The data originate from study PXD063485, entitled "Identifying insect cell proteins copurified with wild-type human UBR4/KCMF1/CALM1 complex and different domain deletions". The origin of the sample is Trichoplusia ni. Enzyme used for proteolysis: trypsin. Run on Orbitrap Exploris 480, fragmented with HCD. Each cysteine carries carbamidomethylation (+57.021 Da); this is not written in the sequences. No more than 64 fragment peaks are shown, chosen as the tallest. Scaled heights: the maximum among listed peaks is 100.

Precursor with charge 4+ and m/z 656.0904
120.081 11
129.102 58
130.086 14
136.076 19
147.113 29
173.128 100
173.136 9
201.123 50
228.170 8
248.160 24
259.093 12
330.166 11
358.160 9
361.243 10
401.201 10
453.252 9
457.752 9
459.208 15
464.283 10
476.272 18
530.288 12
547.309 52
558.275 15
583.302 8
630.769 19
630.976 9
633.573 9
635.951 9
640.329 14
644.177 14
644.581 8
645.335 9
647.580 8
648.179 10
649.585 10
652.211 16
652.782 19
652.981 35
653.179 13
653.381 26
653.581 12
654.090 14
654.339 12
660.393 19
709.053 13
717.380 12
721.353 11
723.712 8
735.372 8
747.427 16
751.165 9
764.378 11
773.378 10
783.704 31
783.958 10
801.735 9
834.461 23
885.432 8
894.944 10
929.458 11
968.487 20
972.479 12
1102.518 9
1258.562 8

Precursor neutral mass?
2620.332 Da, found by subtracting 1.00728 from the m/z and multiplying the difference by 4.

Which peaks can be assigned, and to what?
147.113 → y1
248.160 → y2
361.243 → y3
476.272 → y4
547.309 → y5
660.393 → y6
747.427 → y7
834.461 → y8
968.487 → y18^2+
201.123 → b2
330.166 → b3
459.208 → b4
558.275 → b5
773.378 → b14^2+
129.102 → y1-H2O
130.086 → y1-NH3
764.378 → b14-H2O^2+
885.432 → b16-H2O^2+
972.479 → b18-H2O^2+
173.128 → a2
228.170 → VK internal
259.093 → EE internal
358.160 → EEV internal
401.201 → ADIT internal

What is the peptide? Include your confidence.
1. SLEEVKPPDNHPTTLESSLADITK (firm, 99%)

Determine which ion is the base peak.
That's a2 at m/z 173.128, in other words the first 2 residues (SL), charge 1+, minus CO.

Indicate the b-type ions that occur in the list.
b2, b3, b4, b5 and b14.

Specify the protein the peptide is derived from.
non-specific serine/threonine protein kinase (LOC113492874, A0A7E5VDN2), residues 1024 to 1047.